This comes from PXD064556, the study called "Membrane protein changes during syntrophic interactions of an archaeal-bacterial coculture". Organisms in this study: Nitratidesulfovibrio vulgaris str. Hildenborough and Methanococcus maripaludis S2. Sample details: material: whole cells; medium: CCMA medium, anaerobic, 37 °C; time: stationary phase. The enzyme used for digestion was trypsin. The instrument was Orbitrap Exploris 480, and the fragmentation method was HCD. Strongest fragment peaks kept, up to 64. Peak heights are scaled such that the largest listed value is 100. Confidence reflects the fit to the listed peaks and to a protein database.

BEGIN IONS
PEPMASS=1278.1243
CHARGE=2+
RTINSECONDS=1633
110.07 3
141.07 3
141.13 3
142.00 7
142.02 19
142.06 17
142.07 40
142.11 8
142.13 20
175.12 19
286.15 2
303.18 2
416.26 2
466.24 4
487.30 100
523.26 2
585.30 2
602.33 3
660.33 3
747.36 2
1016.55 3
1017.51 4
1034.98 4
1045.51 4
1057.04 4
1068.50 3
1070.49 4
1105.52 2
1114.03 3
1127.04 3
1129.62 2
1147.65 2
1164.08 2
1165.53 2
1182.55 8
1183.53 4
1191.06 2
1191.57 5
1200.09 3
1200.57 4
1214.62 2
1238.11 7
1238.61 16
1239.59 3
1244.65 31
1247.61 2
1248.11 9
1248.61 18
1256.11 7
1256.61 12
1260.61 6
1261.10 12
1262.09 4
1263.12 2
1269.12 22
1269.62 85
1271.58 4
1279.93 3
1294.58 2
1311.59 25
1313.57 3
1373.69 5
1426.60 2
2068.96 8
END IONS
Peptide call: GATVHGHSLRLDENGMMFDALQR 0.99
Elemental formula: C107H171N35O34S2; Calculated mass: 2554.2169 Da; Precursor error: +6.7 ppm; Backbone bonds with an ion: 15 of 22; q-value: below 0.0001; Organism: Methanococcus maripaludis; Precursor neutral mass: 2554.234 Da; Order not fixed by the main ion series: G1-V4, L9-R10, G15-F18
Interpreted peaks: 487.30: y4, 1269.62: p-NH3²⁺, 1244.65: b12, 1311.59: y11, 1269.12: p-H2O²⁺, 175.12: y1, 1182.55: y10, 2068.96: b19, 1373.69: b13, 1191.57: b22²⁺ M+1, 466.24: b5, 1070.49: b20²⁺, 1045.51: y18²⁺, 1034.98: b19²⁺, 1068.50: y9, 1127.04: b21²⁺, 660.33: b7, 1016.55: b10, 1114.03: y19²⁺, 602.33: y5, 110.07: imm. H, 585.30: y5-NH3, 1191.06: b22²⁺, 303.18: y2, 523.26: b6, 416.26: y3, 1105.52: y19-NH3²⁺, 286.15: y2-NH3, 1294.58: y11-NH3, 1426.60: y12, 747.36: b8, 1129.62: b11, 1165.53: y10-NH3